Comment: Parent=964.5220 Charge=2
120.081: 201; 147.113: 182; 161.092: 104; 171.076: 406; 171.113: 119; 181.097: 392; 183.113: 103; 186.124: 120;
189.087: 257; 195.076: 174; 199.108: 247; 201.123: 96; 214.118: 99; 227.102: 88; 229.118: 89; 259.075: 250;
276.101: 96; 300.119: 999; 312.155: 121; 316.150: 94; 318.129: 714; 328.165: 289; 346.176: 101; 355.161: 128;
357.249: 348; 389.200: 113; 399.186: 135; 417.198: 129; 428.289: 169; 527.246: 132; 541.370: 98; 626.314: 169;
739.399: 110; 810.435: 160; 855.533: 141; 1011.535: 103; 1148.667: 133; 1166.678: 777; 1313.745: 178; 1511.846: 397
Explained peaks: y1+ 147.113, y3+ 357.249, y4+ 428.289, y5+ 541.370, y8+ 855.533, y11+ 1166.678, y12+ 1313.745, y14+ 1511.846, b2+ 189.087, b3+ 318.129, b4+ 417.198, y11-H2O+ 1148.667, b2-H2O+ 171.076, b3-H2O+ 300.119, b4-H2O+ 399.186, a2+ 161.092, a4+ 389.200, PT-CO internal 171.113, PT-H2O internal 181.097, PT internal 199.108, EV-CO internal 201.123, EV internal 229.118, PVD internal 312.155, SEV internal 316.150, PTF-H2O internal 328.165, PTF internal 346.176, PVDSQ internal 527.246, PVDSQV internal 626.314, imm F 120.081
Proposed peptide: TSEVPTFPVDSQVLAPIK (99%)
Modified residues: none
Monoisotopic mass: 1927.0302 Da
Precursor error: -0.4 ppm
Matched intensity: 84%
Backbone bonds with an ion: 10 of 17
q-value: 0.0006
Measured neutral mass: 1927.029 Da

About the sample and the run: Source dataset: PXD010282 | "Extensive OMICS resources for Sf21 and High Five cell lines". The study's record names Spodoptera frugiperda and Trichoplusia ni. Experimental condition: strain: Sf21; material: cells; extract: tryptic peptides, high pH reversed-phase prefractionated; method: MaxQuant Andromeda peak list, HCD FTMS. The proteins underwent trypsin digestion. Fragments with a clear isotope pattern were recalculated as singly charged ions.